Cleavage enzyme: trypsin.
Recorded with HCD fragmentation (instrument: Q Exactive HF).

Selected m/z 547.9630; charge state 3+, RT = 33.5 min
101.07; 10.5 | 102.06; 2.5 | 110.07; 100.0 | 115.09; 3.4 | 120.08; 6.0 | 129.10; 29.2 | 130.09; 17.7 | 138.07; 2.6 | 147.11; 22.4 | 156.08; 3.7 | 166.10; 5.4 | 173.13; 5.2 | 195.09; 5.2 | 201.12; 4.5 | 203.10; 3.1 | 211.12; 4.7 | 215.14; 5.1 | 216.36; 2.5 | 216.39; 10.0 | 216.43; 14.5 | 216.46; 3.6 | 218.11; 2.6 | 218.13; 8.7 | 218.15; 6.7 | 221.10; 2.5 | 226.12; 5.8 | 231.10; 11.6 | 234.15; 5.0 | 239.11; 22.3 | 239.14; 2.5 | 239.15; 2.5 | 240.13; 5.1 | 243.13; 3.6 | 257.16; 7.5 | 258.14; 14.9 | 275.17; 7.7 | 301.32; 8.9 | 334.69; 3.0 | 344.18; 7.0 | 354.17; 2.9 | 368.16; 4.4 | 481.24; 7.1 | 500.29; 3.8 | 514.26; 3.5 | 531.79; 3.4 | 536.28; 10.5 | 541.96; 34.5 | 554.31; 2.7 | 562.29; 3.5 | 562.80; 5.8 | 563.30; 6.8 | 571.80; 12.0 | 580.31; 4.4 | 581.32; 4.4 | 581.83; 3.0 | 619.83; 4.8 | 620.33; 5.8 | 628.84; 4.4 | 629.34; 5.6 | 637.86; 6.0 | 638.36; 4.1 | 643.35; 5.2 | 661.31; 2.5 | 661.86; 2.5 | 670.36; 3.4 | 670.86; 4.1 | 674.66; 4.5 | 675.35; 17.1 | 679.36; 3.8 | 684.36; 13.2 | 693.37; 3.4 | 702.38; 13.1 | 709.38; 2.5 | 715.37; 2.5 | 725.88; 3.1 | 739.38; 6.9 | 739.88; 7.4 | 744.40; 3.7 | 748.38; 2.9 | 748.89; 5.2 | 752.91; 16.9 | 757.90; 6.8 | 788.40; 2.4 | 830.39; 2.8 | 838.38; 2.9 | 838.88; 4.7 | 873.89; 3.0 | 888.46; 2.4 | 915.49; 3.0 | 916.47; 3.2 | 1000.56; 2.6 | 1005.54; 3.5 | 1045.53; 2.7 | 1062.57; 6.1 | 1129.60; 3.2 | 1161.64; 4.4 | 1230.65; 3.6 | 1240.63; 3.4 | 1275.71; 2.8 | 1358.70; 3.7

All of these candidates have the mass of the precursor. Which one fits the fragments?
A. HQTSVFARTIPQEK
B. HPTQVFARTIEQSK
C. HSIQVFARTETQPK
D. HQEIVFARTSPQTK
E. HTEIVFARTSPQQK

Option E. b and y ions matched to peaks: 6 for A, 5 for B, 3 for C, 3 for D and 19 for E.

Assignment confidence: near certain
Peaks accounted for: 101.07 = imm Q | 102.06 = imm E | 110.07 = imm H | 120.08 = imm F | 129.10 = y1-H2O | 130.09 = y1-NH3 | 147.11 = y1 | 203.10 = internal TE-CO | 211.12 = a2 | 215.14 = internal EI-CO | 221.10 = b2-H2O | 226.12 = internal PQ | 231.10 = internal TE | 239.11 = b2 | 243.13 = internal EI | 257.16 = y2-H2O | 258.14 = y2-NH3 | 275.17 = y2 | 344.18 = internal TEI | 368.16 = b3 | 481.24 = b4 | 500.29 = y4 | 531.79 = y9++ | 541.96 = precursor-H2O+++ | 562.29 = b5-H2O | 562.80 = b10-H2O++ | 563.30 = b10-NH3++ | 571.80 = b10++ | 580.31 = b5 | 581.32 = y10++ | 620.33 = b11++ | 629.34 = y11-NH3++ | 637.86 = y11++ | 670.36 = y6-H2O | 675.35 = b12-H2O++ | 684.36 = b12++ | 693.37 = y12-H2O++ | 702.38 = y12++ | 709.38 = b6-H2O | 739.38 = b13-H2O++ | 739.88 = b13-NH3++ | 744.40 = y13-NH3++ | 748.38 = b13++ | 752.91 = y13++ | 915.49 = y8 | 1045.53 = y9-NH3 | 1062.57 = y9 | 1161.64 = y10